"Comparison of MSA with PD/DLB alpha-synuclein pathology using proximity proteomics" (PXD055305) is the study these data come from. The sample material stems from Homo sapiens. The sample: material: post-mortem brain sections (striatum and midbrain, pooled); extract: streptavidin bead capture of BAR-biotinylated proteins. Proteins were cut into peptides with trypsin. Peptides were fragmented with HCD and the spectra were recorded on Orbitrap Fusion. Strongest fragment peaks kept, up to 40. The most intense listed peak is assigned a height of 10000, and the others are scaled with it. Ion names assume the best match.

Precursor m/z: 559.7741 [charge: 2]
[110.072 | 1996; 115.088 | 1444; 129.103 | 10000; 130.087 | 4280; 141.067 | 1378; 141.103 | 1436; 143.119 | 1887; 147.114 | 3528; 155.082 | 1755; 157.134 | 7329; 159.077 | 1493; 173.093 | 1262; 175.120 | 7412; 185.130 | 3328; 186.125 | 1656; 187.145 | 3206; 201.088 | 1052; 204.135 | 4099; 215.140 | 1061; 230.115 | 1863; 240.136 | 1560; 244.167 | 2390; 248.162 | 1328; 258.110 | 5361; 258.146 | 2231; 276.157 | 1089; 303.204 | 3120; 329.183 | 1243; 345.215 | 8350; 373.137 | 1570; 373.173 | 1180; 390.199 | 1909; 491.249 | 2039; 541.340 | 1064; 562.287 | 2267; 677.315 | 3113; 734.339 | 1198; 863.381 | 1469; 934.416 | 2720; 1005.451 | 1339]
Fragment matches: 147.11 = y(1) +K | 276.16 = y(2) +E | 390.20 = y(3) +N | 491.25 = y(4) +T | 562.29 = y(5) +A | 677.32 = y(6) +D | 863.38 = y(7) +E[+57.0215] | 934.42 = y(8) +A | 1005.45 = y(9) +A | 185.13 = b(2) +LA | 129.10 = y(1)-H2O | 130.09 = y(1)-NH3 | 258.15 = y(2)-H2O | 373.17 = y(3)-NH3 | 157.13 = a(2) | 373.14 = int. AE[+57.0215]D
First choice: LAAE[+57.0215]DATNEK
Estimated confidence: toss-up, 40%
Also possible: LAAED[+57.0215]ATNEK, long shot, 35%
Localization is not certain.
Observed mass: 1117.534 Da